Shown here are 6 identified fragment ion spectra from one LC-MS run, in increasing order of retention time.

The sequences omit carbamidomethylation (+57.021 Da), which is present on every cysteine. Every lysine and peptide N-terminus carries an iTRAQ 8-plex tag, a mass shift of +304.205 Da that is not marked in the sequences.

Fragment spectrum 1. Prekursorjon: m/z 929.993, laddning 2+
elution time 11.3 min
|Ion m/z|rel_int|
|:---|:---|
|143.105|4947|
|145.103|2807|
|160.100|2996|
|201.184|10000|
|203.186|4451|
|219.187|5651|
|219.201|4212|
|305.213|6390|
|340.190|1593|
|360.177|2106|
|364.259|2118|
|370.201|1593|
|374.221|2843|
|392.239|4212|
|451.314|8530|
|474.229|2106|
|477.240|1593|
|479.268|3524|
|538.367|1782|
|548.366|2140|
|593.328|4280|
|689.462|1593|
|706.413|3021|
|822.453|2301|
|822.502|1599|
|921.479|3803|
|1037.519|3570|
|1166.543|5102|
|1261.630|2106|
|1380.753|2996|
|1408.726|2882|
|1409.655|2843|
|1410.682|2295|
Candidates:
#1 SSGGLSEDEIEK (confident, 99%)
Modifications: only the fixed ones; Formula: C64[13C]14H131N19[15N]2O30; Share of listed intensity explained: 40%; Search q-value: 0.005; Stretches of unproven order: S6-D8, I10-E11
Peak identities: 305.213 (tag ion), 392.239 (b1), 451.314 (y1), 479.268 (b2), 593.328 (b4), 706.413 (b5), 822.502 (y4), 921.479 (precursor-NH3 2+), 1037.519 (b8), 1166.543 (b9), 1261.630 (b10-H2O)

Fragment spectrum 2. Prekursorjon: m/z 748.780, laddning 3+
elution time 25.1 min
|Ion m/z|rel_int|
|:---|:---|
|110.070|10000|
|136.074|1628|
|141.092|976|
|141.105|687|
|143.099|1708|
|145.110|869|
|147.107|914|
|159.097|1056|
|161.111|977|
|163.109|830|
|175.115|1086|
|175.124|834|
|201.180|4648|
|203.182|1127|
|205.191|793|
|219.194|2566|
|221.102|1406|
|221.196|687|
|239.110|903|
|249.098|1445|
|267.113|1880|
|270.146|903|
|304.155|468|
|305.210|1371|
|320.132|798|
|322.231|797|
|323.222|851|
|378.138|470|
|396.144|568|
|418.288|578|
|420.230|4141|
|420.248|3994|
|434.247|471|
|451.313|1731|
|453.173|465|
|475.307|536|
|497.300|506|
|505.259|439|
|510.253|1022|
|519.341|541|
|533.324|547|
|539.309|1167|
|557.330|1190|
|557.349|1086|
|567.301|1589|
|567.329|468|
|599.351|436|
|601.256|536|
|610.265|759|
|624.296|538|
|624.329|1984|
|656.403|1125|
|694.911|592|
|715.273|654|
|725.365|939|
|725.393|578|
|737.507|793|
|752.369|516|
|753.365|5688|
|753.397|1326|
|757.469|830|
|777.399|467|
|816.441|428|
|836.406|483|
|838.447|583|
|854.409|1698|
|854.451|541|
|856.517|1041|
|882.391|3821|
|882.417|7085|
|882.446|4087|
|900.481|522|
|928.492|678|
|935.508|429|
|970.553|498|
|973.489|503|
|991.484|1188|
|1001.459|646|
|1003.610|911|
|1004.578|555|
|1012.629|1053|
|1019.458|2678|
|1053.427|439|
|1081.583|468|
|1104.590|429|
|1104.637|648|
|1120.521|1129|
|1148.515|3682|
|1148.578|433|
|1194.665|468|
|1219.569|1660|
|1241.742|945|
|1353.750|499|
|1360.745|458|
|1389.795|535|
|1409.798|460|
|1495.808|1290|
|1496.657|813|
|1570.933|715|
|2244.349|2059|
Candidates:
#1 KFQQTFVTVPATLR (probable, 90%)
Modifications: only the fixed ones; Formula: C90[13C]14H170N26[15N]2O26; Share of listed intensity explained: 13%; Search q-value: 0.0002; Stretches of unproven order: P10-R14
Peak identities: 305.210 (tag ion), 420.248 (y8-NH3 2+), 557.349 (y5), 656.403 (y6), 694.911 (b6 2+), 737.507 (b1), 757.469 (y7), 856.517 (y8), 970.553 (b12-NH3 2+), 1003.610 (y9), 1012.629 (b3), 1104.637 (y10), 1241.742 (b5), 1360.745 (y12), 1570.933 (b8-H2O)

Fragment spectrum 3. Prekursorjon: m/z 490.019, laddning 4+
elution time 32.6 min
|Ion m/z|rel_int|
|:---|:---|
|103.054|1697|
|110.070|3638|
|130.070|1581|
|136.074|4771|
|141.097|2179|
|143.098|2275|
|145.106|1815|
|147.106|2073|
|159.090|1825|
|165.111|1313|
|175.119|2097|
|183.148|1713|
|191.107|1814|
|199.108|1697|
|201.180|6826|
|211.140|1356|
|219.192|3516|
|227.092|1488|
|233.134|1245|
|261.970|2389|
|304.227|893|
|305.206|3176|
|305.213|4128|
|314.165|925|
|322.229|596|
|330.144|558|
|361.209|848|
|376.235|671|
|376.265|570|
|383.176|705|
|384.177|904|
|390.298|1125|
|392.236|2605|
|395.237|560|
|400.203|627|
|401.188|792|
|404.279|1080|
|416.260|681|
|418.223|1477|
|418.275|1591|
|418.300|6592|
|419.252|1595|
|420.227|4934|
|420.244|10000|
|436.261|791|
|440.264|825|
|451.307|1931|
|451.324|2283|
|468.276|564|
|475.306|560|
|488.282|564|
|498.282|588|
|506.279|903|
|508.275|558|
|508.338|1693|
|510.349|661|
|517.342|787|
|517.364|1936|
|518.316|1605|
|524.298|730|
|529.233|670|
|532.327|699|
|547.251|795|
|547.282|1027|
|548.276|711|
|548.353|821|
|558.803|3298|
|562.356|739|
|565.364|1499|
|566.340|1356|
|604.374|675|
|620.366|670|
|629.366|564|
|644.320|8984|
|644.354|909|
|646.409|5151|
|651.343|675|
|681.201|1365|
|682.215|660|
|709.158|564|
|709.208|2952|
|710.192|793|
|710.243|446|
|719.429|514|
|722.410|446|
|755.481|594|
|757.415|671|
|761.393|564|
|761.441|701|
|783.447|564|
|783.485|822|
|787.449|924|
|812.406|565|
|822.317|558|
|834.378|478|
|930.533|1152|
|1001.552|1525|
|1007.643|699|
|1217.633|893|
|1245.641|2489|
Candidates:
#1 LVEHFADEFNK (confident, 99%)
Modifications: only the fixed ones; Formula: C76[13C]14H137N21[15N]2O25; Share of listed intensity explained: 22%; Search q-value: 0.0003; Stretches of unproven order: A6-D7
Peak identities: 110.070 (imm(H)), 305.213 (tag ion), 390.298 (a1), 392.236 (b4 2+), 418.300 (b1), 451.324 (y1), 517.364 (b2), 558.803 (b7 2+), 565.364 (y2), 646.409 (b3), 761.393 (y10-H2O 2+), 930.533 (b5), 1245.641 (b8)

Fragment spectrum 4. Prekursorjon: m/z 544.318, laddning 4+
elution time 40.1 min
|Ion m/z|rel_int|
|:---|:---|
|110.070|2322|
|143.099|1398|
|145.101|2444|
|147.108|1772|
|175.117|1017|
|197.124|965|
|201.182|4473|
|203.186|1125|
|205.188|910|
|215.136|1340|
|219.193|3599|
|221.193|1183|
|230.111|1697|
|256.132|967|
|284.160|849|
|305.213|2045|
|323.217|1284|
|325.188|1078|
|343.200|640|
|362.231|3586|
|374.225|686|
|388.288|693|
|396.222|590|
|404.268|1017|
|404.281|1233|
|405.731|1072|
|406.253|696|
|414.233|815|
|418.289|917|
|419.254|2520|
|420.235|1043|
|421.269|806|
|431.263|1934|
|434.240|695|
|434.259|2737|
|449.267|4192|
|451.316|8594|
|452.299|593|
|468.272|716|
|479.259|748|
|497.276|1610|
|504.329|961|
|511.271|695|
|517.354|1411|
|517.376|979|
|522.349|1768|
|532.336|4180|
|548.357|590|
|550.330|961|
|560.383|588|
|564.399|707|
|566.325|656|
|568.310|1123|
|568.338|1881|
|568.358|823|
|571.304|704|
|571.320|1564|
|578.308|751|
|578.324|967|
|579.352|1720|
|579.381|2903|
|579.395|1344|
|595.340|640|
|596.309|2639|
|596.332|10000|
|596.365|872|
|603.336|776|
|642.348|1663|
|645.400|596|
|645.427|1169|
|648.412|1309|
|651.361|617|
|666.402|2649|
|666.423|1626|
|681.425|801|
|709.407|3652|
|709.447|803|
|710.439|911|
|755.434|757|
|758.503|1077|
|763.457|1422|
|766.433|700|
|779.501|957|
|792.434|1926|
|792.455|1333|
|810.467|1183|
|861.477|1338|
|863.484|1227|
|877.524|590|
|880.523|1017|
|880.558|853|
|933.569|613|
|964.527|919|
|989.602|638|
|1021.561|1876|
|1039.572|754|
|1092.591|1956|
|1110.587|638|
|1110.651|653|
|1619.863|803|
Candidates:
#1 GSFITATGALATLSGAK (confident, 99%)
Modifications: only the fixed ones; Formula: C83[13C]14H164N24[15N]2O29; Share of listed intensity explained: 41%; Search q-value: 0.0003; Stretches of unproven order: A6-G8, A9-T12
Peak identities: 230.111 (ATG internal), 305.213 (tag ion), 325.188 (y4-NH3 2+), 343.200 (TGAL internal), 362.231 (b1), 421.269 (a2), 431.263 (b2-H2O), 449.267 (b2), 451.316 (y1), 522.349 (y2), 568.338 (a3), 568.358 (y9 2+), 578.324 (b3-H2O), 579.381 (y3), 596.332 (b3), 666.402 (y4), 681.425 (a4), 709.407 (b4), 779.501 (y5), 792.455 (b5-H2O), 810.467 (b5), 863.484 (b6-H2O), 933.569 (y7-H2O), 964.527 (b7-H2O), 1021.561 (b8-H2O), 1039.572 (b8), 1092.591 (b9-H2O)

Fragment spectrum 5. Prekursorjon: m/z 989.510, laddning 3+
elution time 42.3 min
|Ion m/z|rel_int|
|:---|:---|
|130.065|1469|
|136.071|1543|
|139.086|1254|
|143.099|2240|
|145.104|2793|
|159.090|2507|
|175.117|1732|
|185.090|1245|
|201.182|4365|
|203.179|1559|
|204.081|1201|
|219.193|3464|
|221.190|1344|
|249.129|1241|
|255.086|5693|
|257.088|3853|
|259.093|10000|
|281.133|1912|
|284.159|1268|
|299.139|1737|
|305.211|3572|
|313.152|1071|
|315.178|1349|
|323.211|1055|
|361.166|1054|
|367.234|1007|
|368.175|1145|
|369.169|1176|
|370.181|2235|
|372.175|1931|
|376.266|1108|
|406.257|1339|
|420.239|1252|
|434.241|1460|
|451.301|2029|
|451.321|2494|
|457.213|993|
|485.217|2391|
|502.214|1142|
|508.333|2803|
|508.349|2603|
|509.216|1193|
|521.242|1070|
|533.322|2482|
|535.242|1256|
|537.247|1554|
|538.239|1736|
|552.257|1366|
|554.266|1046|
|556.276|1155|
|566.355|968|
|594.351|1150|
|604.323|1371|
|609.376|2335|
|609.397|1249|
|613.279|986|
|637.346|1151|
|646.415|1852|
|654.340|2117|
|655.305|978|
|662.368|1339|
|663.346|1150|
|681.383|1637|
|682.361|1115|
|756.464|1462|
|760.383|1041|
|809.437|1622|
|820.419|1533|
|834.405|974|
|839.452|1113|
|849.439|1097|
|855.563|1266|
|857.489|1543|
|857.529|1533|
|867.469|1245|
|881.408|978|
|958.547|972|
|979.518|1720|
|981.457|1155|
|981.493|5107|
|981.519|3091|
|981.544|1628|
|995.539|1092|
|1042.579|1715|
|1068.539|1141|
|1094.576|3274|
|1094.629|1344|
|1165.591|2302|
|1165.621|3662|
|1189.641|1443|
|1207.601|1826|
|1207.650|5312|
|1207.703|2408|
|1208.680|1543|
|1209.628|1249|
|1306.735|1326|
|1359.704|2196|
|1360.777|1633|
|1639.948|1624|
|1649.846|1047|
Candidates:
#1 TSTSWNIAPSNWQFGQTFTGK (confident, 99%)
Modifications: only the fixed ones; Formula: C121[13C]14H200N34[15N]2O39; Share of listed intensity explained: 21%; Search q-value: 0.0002; Stretches of unproven order: S2-T3, W5-N6, P9-W12, G15-Q16
Peak identities: 159.090 (imm(W)), 305.211 (tag ion), 406.257 (b1), 451.321 (y1), 508.333 (y2), 566.355 (a3), 594.351 (b3), 609.397 (y3), 681.383 (b4), 756.464 (y4), 849.439 (b5-H2O), 857.489 (y5), 981.493 (b6), 1042.579 (y7), 1094.576 (b7), 1165.621 (b8), 1189.641 (y8), 1649.846 (b12)

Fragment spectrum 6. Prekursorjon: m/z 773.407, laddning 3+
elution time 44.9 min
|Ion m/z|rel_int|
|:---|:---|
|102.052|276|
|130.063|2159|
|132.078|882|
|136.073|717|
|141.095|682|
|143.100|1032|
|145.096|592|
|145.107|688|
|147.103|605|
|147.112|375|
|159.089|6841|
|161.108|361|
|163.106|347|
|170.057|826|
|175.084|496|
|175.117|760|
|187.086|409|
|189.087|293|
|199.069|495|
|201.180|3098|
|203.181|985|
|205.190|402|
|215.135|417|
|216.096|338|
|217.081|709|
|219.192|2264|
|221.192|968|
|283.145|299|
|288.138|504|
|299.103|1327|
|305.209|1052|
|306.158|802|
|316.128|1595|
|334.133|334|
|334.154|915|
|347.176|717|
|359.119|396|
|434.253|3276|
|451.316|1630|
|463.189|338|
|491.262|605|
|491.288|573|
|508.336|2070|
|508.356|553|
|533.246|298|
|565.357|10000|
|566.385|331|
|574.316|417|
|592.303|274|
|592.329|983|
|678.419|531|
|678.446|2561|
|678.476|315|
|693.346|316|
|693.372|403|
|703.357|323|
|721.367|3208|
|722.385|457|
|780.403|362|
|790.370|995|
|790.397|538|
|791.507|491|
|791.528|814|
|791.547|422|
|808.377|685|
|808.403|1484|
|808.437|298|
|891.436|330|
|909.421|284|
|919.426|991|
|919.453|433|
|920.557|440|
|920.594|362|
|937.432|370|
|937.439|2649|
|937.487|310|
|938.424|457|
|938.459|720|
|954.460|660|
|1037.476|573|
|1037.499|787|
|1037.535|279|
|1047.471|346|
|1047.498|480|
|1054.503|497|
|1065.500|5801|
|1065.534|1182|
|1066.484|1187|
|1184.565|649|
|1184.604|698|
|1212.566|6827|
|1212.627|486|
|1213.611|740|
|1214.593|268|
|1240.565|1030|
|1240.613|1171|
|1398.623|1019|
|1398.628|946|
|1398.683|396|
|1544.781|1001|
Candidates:
#1 EGTESEQFWELLGGK (confident, 99%)
Modifications: only the fixed ones; Formula: C90[13C]14H160N24[15N]2O33; Share of listed intensity explained: 56%; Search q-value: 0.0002; Stretches of unproven order: G2-T3
Peak identities: 159.089 (imm(W)), 189.087 (ES-CO internal), 199.069 (ES-H2O internal), 217.081 (ES internal), 306.158 (FW-CO internal), 316.128 (WE internal), 334.154 (FW internal), 434.253 (b1), 451.316 (y1), 508.336 (y2), 565.357 (y3), 574.316 (b3-H2O), 592.329 (b3), 678.446 (y4), 693.372 (a4), 703.357 (b4-H2O), 721.367 (b4), 780.403 (a5), 790.397 (b5-H2O), 791.528 (y5), 808.403 (b5), 919.426 (b6-H2O), 920.557 (y6), 937.439 (b6), 1037.499 (a7), 1047.498 (b7-H2O), 1065.500 (b7), 1184.565 (a8), 1212.566 (b8), 1398.628 (b9)

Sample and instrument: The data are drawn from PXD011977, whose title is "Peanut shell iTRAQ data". The specimen is from Arachis hypogaea. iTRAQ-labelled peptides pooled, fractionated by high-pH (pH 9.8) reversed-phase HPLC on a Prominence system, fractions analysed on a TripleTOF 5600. Recorded for this sample: run type: fraction series; material: shell; extract: high-pH reversed-phase peptide fraction; itraq channels: mixed treatment conditions. The protein sample was treated with trypsin for digestion. Acquisition instrument: TripleTOF 5600.